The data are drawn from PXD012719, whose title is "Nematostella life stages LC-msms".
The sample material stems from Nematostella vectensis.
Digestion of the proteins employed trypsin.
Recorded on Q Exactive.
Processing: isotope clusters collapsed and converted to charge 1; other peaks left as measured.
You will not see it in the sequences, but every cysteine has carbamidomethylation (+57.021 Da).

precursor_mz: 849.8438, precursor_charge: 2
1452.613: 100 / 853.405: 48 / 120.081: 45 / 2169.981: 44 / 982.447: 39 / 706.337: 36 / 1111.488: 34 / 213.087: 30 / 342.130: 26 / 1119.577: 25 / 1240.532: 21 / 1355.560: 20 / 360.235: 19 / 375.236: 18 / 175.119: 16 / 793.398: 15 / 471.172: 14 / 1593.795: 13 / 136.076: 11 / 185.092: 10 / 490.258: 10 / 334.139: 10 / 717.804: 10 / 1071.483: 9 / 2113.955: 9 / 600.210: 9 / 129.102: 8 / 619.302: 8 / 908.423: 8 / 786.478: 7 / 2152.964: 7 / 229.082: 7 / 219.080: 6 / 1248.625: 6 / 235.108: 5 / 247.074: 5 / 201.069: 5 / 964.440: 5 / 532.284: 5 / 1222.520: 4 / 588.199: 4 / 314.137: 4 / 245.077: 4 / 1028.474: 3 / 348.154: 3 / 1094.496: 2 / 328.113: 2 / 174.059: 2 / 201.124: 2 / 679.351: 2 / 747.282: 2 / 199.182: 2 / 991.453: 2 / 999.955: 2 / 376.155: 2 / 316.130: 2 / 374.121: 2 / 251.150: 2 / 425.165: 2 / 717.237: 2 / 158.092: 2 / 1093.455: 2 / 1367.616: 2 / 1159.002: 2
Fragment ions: 175.12: y1 +R, 375.24: y3 +SL, 490.26: y4 +D, 619.30: y5 +E, 706.34: y6 +S, 853.41: y7 +F, 982.45: y8 +E, 1111.49: y9 +E, 1240.53: y10 +E, 1355.56: y11 +D, 1452.61: y12 +P, 247.07: b2 +MD, 588.20: b5 +PDE, 717.24: b6 +E, 158.09: y1-NH3, 964.44: y8-H2O, 1222.52: y10-H2O, 717.80: y12-H2O^2+, 219.08: a2, 316.13: a3, 185.09: internal DP-CO, 201.12: internal SL, 213.09: internal DP, 235.11: internal FS, 245.08: internal DE, 328.11: internal DPD, 342.13: internal PDE, 374.12: internal DEE, 471.17: internal PDEE, 747.28: internal PDEEEF, 120.08: Imm-F
Rank 1: MDPDEEEFSEDSLR, high
Modified residues: none
Matched intensity: 68%
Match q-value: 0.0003
Taxon: Nematostella vectensis
Order taken from the database: M1-D2, S12-L13